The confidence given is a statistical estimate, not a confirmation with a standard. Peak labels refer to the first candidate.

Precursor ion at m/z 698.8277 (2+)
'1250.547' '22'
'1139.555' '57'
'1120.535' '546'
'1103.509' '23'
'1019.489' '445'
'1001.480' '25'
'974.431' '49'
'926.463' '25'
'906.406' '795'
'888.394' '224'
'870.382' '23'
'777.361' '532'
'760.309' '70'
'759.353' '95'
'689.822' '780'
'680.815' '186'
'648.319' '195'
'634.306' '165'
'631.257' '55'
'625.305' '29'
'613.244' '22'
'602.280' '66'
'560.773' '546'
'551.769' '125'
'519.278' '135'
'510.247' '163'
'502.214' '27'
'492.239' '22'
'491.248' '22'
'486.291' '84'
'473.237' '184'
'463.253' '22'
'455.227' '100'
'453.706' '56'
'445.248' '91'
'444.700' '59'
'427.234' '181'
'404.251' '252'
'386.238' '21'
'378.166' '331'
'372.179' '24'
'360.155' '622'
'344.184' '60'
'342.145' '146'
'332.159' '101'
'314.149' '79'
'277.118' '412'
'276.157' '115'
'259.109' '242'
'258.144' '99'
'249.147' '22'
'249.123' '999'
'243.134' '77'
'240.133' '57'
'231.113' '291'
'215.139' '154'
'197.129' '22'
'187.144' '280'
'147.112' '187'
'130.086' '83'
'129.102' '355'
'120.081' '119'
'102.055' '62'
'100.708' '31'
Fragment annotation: 147.11 (y1); 276.16 (y2); 404.25 (y3); 519.28 (y4); 648.32 (y5); 777.36 (y6); 906.41 (y7); 453.71 (y7++); 1019.49 (y8); 510.25 (y8++); 1120.54 (y9); 560.77 (y9++); 634.31 (y10++); 277.12 (b2); 378.17 (b3); 491.25 (b4); 1250.55 (b10); 129.10 (y1-H2O); 130.09 (y1-NH3); 258.14 (y2-H2O); 386.24 (y3-H2O); 759.35 (y6-H2O); 888.39 (y7-H2O); 444.70 (y7-H2O++); 1001.48 (y8-H2O); 551.77 (y9-H2O++); 625.31 (y10-H2O++); 259.11 (b2-H2O); 360.16 (b3-H2O); 473.24 (b4-H2O); 602.28 (b5-H2O); 102.06 (a1); 249.12 (a2); 463.25 (a4); 689.82 (parent-H2O++); 187.14 (internal-TL-CO); 197.13 (internal-TL-H2O); 215.14 (internal-TL); 243.13 (internal-LE); 344.18 (internal-TLE); 372.18 (internal-LEE); 502.21 (internal-EEDK); 120.08 (immonium F)
Likeliest peptide: EFTLEEEDKEK (prob. 0.99)
PTMs: none
Molecular formula: C60H93N13O25
Calculated mass: 1395.6406 Da
Error: +0.2 ppm
Bond coverage: 10 of 10
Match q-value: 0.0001
Species: Psylliodes chrysocephalus
Precursor neutral mass: 1395.641 Da
Order taken from the database: none

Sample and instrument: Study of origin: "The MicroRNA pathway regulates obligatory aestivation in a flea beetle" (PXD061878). Source species: Psylliodes chrysocephalus. Experimental condition: material: whole body, adult females (pool of 4). The digest was prepared with trypsin. Run on Q Exactive, fragmented with HCD.